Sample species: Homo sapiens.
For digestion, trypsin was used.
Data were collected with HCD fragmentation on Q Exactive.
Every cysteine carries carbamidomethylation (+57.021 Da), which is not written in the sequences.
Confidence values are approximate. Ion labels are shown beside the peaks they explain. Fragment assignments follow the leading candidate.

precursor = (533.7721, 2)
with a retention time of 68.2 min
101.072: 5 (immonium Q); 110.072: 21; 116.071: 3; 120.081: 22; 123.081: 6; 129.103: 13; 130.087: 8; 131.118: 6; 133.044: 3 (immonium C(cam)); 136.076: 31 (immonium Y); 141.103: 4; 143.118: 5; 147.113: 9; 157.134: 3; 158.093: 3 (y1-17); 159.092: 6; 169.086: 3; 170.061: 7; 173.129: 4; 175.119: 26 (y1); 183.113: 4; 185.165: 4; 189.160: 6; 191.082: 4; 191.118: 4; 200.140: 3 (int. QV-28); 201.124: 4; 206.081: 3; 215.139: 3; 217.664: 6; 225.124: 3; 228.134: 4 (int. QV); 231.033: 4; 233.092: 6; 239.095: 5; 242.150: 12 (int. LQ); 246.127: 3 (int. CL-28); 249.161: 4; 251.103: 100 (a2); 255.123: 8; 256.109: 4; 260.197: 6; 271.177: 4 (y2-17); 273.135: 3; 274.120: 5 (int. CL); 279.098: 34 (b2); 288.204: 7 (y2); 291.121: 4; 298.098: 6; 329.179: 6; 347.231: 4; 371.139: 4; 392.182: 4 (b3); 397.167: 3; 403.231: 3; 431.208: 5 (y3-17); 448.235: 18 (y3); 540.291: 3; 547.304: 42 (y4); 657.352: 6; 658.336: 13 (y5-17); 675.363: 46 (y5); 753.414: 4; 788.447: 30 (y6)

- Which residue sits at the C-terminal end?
  Arginine [R].

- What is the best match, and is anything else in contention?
  DYLQVCLR
Confidence: firm

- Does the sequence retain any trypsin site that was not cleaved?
  None present.

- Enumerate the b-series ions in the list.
  b2 and b3.

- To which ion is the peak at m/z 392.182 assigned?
  The identity of the m/z 392.182 peak is b3: the first 3 residues (DYL), charge 1+.

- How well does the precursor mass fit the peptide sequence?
  Theoretical m/z 533.7711; mass error +1.8 ppm.